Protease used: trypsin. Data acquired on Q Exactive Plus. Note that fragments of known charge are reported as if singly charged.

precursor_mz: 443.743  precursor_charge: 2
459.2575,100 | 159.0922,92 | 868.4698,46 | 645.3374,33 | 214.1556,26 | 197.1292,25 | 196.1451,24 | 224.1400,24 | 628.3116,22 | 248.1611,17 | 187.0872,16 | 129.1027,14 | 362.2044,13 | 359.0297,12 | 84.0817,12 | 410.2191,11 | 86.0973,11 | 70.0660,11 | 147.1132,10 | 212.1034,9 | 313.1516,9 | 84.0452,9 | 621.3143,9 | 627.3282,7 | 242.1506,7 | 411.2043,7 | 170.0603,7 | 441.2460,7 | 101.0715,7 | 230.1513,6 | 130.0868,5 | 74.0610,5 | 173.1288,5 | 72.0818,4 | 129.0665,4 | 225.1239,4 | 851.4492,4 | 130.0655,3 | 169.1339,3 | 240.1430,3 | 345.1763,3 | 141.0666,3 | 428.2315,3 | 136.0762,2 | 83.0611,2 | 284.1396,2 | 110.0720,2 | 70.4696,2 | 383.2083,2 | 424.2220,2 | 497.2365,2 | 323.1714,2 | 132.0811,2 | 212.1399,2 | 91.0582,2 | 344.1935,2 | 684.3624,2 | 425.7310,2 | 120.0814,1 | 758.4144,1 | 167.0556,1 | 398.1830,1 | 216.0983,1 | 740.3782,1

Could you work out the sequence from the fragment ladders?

Precursor: m/z 443.743; charge: 2+; neutral mass: 885.471 Da.

y-ion ladder, read starting at the C-terminus, from H2O plus a proton (19.018):
y1 147.1132: +128.0954 = K
y2 248.1611: +101.0479 = T
y3 362.2044: +114.0433 = N
y4 459.2575: +97.0531 = P
y5 645.3374: +186.0799 = W
y6 758.4144: +113.0770 = L/I
Taking the last y ion from MH+ leaves 128.06 = Q

b-ion ladder, read starting at the N-terminus, from a single proton (1.007):
b2 242.1506: +241.1433 = maybe L/I + Q; order not shown
b3 428.2315: +186.0809 = W
b(n) 740.3782: +312.1467 = a gap (residues unknown)
The last b ion falls 128.09 short of MH+ minus water, which corresponds to K

The assignment is QLWPNTK, and calculation gives its mass as 885.471 Da. Note that the steps do not separate L from I.

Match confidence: 99%
Fragment assignments:
m/z 70.0660: P immonium
m/z 74.0610: T immonium
m/z 84.0452: Q-NH3 immonium
m/z 84.0817: K-NH3 immonium
m/z 86.0973: L/I immonium
m/z 101.0715: a1
m/z 129.1027: y1-H2O
m/z 130.0868: y1-NH3
m/z 147.1132: y1
m/z 159.0922: W immonium
m/z 212.1034: int. PN
m/z 214.1556: a2
m/z 216.0983: int. NT
m/z 224.1400: b2-H2O
m/z 225.1239: b2-NH3
m/z 230.1513: y2-H2O
m/z 242.1506: b2
m/z 248.1611: y2
m/z 284.1396: int. WP
m/z 313.1516: int. PNT
m/z 323.1714: y5++
m/z 344.1935: y3-H2O
m/z 345.1763: y3-NH3
m/z 362.2044: y3
m/z 398.1830: int. WPN
m/z 410.2191: b3-H2O
m/z 411.2043: b3-NH3
m/z 428.2315: b3
m/z 441.2460: y4-H2O
m/z 459.2575: y4
m/z 621.3143: b5-H2O
m/z 627.3282: y5-H2O
m/z 628.3116: y5-NH3
m/z 645.3374: y5
m/z 740.3782: b6
m/z 758.4144: y6